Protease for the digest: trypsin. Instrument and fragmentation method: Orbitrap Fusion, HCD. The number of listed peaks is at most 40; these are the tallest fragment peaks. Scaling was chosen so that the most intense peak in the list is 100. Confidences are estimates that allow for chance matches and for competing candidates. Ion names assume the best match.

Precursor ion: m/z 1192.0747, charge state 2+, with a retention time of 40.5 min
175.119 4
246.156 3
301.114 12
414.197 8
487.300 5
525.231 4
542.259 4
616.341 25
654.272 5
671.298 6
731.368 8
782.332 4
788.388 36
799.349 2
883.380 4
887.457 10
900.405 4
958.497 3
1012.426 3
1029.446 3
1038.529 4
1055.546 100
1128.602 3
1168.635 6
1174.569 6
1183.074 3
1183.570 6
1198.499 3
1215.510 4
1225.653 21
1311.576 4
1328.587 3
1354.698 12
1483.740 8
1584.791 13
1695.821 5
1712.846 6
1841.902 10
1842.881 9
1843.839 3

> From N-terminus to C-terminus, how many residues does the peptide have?
Number of residues: 22.

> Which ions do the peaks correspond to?
175.12 = y1 +R; 246.16 = y2 +A; 487.30 = y4 +QL; 616.34 = y5 +E; 731.37 = y6 +D; 788.39 = y7 +G; 887.46 = y8 +V; 958.50 = y9 +A; 1055.55 = y10 +P; 1168.64 = y11 +L; 1225.65 = y12 +G; 1354.70 = y13 +E; 1483.74 = y14 +E; 1584.79 = y15 +T; 1712.85 = y16 +Q; 1841.90 = y17 +E; 301.11 = b3 +DAN; 414.20 = b4 +L; 542.26 = b5 +Q; 671.30 = b6 +E; 799.35 = b7 +Q; 900.41 = b8 +T; 1029.45 = b9 +E; 1215.51 = b11 +EG; 1328.59 = b12 +L; 1038.53 = y10-NH3; 1695.82 = y16-NH3; 525.23 = b5-NH3; 654.27 = b6-NH3; 782.33 = b7-NH3; 883.38 = b8-NH3; 1012.43 = b9-NH3; 1311.58 = b12-NH3; 1183.07 = precursor-H2O^2; 1183.57 = precursor-NH3^2

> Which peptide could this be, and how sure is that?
{"DANLQEQTEEGLPAVGDEQLAR": 0.99}